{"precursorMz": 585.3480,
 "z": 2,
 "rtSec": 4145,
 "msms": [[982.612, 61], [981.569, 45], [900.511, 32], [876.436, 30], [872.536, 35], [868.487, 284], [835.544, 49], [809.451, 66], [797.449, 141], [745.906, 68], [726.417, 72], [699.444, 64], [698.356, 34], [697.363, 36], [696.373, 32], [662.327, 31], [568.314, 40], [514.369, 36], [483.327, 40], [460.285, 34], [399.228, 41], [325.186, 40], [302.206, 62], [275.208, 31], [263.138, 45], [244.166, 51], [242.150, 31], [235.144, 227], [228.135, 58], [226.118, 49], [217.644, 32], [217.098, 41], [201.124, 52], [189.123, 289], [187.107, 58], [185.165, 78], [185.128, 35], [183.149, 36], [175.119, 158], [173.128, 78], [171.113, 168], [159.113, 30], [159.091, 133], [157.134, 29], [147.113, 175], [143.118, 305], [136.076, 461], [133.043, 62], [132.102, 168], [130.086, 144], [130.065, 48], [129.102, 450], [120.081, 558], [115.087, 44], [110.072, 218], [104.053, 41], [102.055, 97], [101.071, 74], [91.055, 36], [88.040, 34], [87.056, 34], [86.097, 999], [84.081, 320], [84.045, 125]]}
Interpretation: KLVAAS(fo)QAALGL (85%); alternatively something unlisted (15%)
Modified residues: formylation on S6 | Precursor error: -0.1 ppm | Intensity explained: 38% | Protein: Albumin (ALB, P02768) | Residues whose order the peaks leave open: K1-A5, S6-Q7
Assignments: imm. Q-NH3 (84.045), imm. K-NH3 (84.081), imm. L/I (86.097), imm. Q (101.071), y1 (132.102), y2-H2O (171.113), y2 (189.123), internal-VAA (242.150), y3 (302.206), b8++ (399.228), b5 (483.327), b7 (726.417), b8 (797.449), b9 (868.487), b10 (981.569)

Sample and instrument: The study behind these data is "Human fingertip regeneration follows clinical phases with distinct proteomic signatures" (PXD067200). Sample species: Homo sapiens. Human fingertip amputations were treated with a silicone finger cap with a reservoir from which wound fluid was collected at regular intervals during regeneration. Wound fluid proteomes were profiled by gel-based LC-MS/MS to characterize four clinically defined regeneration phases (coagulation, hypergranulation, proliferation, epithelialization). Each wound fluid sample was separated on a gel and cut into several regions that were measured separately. The sample: material: wound fluid; clinical group: fingertip amputation wound; treatment: silicone finger cap. For digestion, trypsin was used. Tandem mass spectra were obtained on Q Exactive HF.